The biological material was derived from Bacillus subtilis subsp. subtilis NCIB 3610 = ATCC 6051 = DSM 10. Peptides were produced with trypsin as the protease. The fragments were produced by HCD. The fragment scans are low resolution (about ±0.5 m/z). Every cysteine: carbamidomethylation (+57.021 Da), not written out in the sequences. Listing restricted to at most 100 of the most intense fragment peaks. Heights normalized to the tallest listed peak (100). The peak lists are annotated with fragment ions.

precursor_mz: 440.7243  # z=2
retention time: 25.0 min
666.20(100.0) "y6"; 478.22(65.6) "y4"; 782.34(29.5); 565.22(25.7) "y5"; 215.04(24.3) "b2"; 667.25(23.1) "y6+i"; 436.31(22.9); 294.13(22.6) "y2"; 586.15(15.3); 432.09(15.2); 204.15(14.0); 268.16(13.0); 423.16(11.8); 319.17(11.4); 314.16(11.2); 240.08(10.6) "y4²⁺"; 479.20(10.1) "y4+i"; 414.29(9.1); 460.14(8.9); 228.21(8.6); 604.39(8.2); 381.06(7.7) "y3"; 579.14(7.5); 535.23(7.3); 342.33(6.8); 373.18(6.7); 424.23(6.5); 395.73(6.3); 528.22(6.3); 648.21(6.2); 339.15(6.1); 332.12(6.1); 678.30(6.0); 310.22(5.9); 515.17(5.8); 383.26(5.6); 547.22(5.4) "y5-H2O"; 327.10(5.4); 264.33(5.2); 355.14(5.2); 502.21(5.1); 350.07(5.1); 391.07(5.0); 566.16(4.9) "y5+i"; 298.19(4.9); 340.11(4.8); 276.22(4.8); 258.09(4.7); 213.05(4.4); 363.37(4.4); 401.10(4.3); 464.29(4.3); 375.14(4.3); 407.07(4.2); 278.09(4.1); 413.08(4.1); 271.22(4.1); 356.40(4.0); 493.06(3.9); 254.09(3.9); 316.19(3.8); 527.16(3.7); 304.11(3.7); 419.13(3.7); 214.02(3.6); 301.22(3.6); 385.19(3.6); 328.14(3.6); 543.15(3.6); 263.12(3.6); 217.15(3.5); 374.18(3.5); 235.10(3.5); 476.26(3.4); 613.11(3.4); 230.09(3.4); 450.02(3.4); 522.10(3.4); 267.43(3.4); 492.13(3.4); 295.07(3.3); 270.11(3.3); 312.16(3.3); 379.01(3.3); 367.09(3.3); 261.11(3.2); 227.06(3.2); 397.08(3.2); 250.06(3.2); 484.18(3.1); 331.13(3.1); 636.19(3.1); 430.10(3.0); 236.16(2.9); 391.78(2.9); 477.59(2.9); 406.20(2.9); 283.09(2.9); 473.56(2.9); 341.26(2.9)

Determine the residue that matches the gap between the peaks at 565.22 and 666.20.
The match is threonine (T): gap 100.98, residue mass 101.05.

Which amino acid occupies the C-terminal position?
The residue is lysine (K).

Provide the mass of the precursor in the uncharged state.
Neutral mass: 879.434 Da; formula: (m/z − 1.00728) × 2.

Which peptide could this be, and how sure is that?
DVTSPSFK (0.99)

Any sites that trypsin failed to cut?
No missed cleavages.